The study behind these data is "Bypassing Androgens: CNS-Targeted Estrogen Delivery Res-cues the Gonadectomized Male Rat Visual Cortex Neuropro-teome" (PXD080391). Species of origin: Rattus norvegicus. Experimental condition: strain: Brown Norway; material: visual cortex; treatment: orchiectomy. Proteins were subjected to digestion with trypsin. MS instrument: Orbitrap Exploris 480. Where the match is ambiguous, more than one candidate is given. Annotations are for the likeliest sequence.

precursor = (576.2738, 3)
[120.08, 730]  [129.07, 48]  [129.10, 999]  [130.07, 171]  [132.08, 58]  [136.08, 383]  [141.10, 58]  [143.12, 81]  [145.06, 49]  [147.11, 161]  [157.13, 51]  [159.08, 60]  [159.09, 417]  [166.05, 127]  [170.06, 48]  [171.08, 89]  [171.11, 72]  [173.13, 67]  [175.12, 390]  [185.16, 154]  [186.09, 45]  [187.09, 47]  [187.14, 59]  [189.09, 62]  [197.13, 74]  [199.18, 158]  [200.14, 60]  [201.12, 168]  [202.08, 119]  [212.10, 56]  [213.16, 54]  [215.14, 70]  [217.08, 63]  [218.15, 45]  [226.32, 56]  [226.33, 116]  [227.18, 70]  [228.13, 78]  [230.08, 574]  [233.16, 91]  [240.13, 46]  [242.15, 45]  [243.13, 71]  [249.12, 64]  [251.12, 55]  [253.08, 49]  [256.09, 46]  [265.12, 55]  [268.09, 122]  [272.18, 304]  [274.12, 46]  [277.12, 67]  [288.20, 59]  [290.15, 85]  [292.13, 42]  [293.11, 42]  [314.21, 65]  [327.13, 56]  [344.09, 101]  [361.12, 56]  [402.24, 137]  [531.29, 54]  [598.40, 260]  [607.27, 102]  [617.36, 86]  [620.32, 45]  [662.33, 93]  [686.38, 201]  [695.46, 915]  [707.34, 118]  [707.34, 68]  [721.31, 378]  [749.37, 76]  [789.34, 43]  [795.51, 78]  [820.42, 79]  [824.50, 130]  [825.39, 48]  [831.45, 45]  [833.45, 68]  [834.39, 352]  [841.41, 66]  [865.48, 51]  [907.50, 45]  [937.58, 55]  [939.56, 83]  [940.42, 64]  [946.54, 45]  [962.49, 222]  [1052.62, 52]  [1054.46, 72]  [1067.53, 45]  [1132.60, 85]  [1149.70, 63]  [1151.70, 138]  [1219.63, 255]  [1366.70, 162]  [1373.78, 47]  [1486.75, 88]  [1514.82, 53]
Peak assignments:
mz,ion
175.12,y1+
290.15,y2+
607.27,y5+
721.31,y6+
834.39,y7+
962.49,y8+
1132.60,y10+
1219.63,y11+
1366.70,y12+
749.37,y13++
230.08,b2+
361.12,b3+
344.09,b3-NH3+
202.08,a2+
274.12,internal FSG-H2O
292.13,internal FSG
120.08,imm F
Likeliest peptide: DNMFSGLKINSTEDR, probability 99%
Modified residues: none
Precursor mass error: +0.2 ppm
Share of listed intensity explained: 29%
Bond coverage: 10 of 14
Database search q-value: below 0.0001
Taxon: Rattus norvegicus
Order taken from the database: D1-N2, G6-L7, S11-E13